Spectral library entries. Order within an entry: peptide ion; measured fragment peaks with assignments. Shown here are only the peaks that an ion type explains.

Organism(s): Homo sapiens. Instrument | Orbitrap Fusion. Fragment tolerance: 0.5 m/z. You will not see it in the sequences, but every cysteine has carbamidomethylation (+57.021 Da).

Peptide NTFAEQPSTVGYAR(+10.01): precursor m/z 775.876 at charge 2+
136.1 14 Imm-Y
185.1 23 y1
188.1 11 a2
216.2 26 b2
345.1 14 b3-H2O
363.1 19 b3
434.3 11 b4
476.3 13 y4
860.4 100 y8
861.3 35 y8 isotope
971.5 11 y9-NH3
988.5 27 y9
989.4 12 y9 isotope
1117.5 27 y10
1118.5 16 y10 isotope
1188.5 30 y11
1189.5 17 y11 isotope
1335.6 12 y12
ID confidence: high